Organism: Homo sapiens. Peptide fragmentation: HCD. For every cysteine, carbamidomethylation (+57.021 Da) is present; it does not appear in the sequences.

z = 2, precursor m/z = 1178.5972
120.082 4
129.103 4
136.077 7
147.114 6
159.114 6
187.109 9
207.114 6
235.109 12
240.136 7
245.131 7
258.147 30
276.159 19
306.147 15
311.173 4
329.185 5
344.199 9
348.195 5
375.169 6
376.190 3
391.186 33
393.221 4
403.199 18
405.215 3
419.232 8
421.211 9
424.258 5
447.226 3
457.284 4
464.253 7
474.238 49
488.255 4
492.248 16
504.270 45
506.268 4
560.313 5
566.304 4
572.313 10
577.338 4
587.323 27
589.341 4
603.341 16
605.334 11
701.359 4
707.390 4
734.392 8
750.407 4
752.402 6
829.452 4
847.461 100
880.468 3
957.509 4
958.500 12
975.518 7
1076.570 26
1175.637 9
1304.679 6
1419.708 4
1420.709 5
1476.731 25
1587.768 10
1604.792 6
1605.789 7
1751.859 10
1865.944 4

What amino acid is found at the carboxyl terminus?
Lysine (K)

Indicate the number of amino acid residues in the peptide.
Number of residues: 21.

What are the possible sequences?
SVAYALFQGDEVTQPFVIDEK
Confidence: 99%

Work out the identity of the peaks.
120.082 immonium F | 129.103 y1-18 | 136.077 immonium Y | 147.114 y1 | 159.114 a2 | 187.109 b2 | 207.114 internal AY-28 | 235.109 internal AY | 240.136 b3-18 | 245.131 internal PF | 258.147 b3 | 276.159 y2 | 306.147 internal AYA | 311.173 internal VTQ-18 | 329.185 internal VTQ | 344.199 internal PFV | 348.195 internal YAL | 391.186 y3 | 403.199 b4-18 | 405.215 internal VAYA | 419.232 internal AYAL | 421.211 b4 | 457.284 internal PFVI | 464.253 a5 | 474.238 b5-18 | 492.248 b5 | 504.270 y4 | 572.313 internal PFVID | 577.338 a6 | 587.323 b6-18 | 603.341 y5 | 605.334 b6 | 701.359 y12-18^2+ | 734.392 b7-18 | 750.407 y6 | 752.402 b7 | 829.452 y7-18 | 847.461 y7 | 880.468 b8 | 957.509 y8-18 | 958.500 y8-17 | 975.518 y8 | 1076.570 y9 | 1175.637 y10 | 1304.679 y11 | 1419.708 y12 | 1420.709 y12 M+1 | 1476.731 y13 | 1587.768 y14-17 | 1604.792 y14 | 1605.789 y14 M+1 | 1751.859 y15